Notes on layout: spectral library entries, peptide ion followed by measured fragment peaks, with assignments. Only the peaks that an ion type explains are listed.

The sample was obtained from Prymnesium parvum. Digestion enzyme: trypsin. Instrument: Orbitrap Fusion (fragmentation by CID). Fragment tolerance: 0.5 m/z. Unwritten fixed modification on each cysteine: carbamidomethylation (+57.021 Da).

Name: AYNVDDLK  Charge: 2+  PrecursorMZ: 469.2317
136.09 132 Y immonium
147.11 29 y1
207.17 458 a2
235.15 376 b2
260.20 164 y2
349.21 118 b3
350.02 14 b3 M+1
375.28 45 y3
376.09 14 y3 M+1
420.24 42 a4
433.76 37 y7^2
448.26 105 b4
449.20 21 b4 M+1
460.21 82 parent-H2O^2
490.28 186 y4
491.27 39 y4 M+1
563.28 25 b5
589.39 200 y5
590.36 58 y5 M+1
678.30 85 b6
679.25 33 b6 M+1
703.38 999 y6
704.37 360 y6 M+1
791.38 30 b7
792.31 14 b7 M+1
Match probability: 99%

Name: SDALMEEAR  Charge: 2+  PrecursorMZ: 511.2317
157.15 32 y1-H2O
203.10 136 b2
246.13 91 a3 or y2
274.09 343 b3
359.21 147 a4
369.16 110 b4-H2O
375.24 164 y3
387.15 415 b4
410.22 51 y7^2
500.27 77 b5-H2O
502.29 280 parent-H2O^2
504.28 549 y4
518.28 103 b5
635.32 999 y5
636.14 24 y5 M+1
647.28 90 b6
748.38 240 y6
749.19 12 y6 M+1
776.35 61 b7
819.43 223 y7
847.53 21 b8
Match probability: 99%

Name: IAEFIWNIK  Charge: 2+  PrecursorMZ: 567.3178
185.07 324 b2
260.27 100 y2
314.14 260 b3
357.25 64 y3-NH3
374.35 509 y3
375.23 121 y3 M+1
433.24 70 a4
461.26 388 b4
462.15 81 b4 M+1
546.40 223 a5
558.25 349 parent-H2O^2
560.40 877 y4
561.41 341 y4 M+1
574.36 111 b5
673.45 300 y5
674.38 88 y5 M+1
760.35 209 b6
820.55 574 y6
821.53 189 y6 M+1
874.54 75 b7
949.56 999 y7
950.61 461 y7 M+1
Match probability: 99%

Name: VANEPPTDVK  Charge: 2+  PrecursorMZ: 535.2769
171.14 46 b2
246.17 249 y2
257.09 31 a3
285.18 47 b3
361.18 111 y3
386.14 111 a4
396.18 109 b4-H2O
414.23 559 b4
444.35 151 y4-H2O
450.21 265 y8^2
526.27 887 parent-H2O^2
559.27 52 y5
656.40 999 y6
709.28 61 b7
785.40 141 y7
824.43 258 b8
899.46 218 y8
923.53 34 b9
Match probability: 99%